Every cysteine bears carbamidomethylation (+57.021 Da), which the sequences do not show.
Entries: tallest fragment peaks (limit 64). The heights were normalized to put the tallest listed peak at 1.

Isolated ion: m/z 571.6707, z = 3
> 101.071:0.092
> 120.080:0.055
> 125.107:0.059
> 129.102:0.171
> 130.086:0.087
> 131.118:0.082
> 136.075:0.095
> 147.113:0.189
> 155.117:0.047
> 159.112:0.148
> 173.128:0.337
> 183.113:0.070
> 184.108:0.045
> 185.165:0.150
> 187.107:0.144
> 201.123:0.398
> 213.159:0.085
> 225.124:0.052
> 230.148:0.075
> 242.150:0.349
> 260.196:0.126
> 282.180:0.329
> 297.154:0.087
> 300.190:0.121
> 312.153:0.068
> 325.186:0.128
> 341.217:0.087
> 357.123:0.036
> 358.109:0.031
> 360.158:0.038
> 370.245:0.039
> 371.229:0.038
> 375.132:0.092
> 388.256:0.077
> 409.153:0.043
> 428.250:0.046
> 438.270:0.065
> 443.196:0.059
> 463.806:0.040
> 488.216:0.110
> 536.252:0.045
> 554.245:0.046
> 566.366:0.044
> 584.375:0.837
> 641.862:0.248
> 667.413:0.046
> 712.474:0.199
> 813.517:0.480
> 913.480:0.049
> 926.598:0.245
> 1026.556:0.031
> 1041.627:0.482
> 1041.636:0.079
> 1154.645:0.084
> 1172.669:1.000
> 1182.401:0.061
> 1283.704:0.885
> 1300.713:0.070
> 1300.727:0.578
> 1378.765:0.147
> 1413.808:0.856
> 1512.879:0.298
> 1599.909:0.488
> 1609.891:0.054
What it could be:
1) LSVLQMDITKPVQIK (0.99)
Error: -0.2 ppm | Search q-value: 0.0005 | Measured neutral mass: 1711.990 Da | Order not fixed by the main ion series: P11-V12
Fragment ions:
> 101.071:0.092 "imm. Q"
> 120.080:0.055 "unknown"
> 125.107:0.059 "unknown"
> 129.102:0.171 "y_1-H2O"
> 130.086:0.087 "y_1-NH3"
> 131.118:0.082 "unknown"
> 136.075:0.095 "unknown"
> 147.113:0.189 "y_1"
> 155.117:0.047 "unknown"
> 159.112:0.148 "int. SV-CO"
> 173.128:0.337 "a_2"
> 183.113:0.070 "b_2-H2O"
> 184.108:0.045 "unknown"
> 185.165:0.150 "int. VL-CO"
> 187.107:0.144 "int. SV"
> 201.123:0.398 "b_2"
> 213.159:0.085 "int. VL"
> 225.124:0.052 "unknown"
> 230.148:0.075 "int. TK"
> 242.150:0.349 "int. LQ"
> 260.196:0.126 "y_2"
> 282.180:0.329 "b_3-H2O"
> 297.154:0.087 "unknown"
> 300.190:0.121 "b_3"
> 312.153:0.068 "unknown"
> 325.186:0.128 "int. PVQ"
> 341.217:0.087 "int. VLQ"
> 357.123:0.036 "unknown"
> 358.109:0.031 "unknown"
> 360.158:0.038 "int. MDI"
> 370.245:0.039 "y_3-H2O"
> 371.229:0.038 "y_3-NH3"
> 375.132:0.092 "int. QMD"
> 388.256:0.077 "y_3"
> 409.153:0.043 "unknown"
> 428.250:0.046 "int. SVLQ"
> 438.270:0.065 "int. PVQI"
> 443.196:0.059 "unknown"
> 463.806:0.040 "y_8++"
> 488.216:0.110 "int. LQMD"
> 536.252:0.045 "unknown"
> 554.245:0.046 "unknown"
> 566.366:0.044 "unknown"
> 584.375:0.837 "y_5"
> 641.862:0.248 "y_11-H2O++"
> 667.413:0.046 "unknown"
> 712.474:0.199 "y_6"
> 813.517:0.480 "y_7"
> 913.480:0.049 "unknown"
> 926.598:0.245 "y_8"
> 1026.556:0.031 "unknown"
> 1041.627:0.482 "y_9"
> 1041.636:0.079 "unknown"
> 1154.645:0.084 "unknown"
> 1172.669:1.000 "y_10"
> 1182.401:0.061 "unknown"
> 1283.704:0.885 "y_11-NH3"
> 1300.713:0.070 "unknown"
> 1300.727:0.578 "y_11"
> 1378.765:0.147 "unknown"
> 1413.808:0.856 "y_12"
> 1512.879:0.298 "y_13"
> 1599.909:0.488 "y_14"
> 1609.891:0.054 "unknown"

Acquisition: Conditions of this sample: material: cells. Proteolysis: trypsin. Which instrument? Orbitrap Fusion Lumos.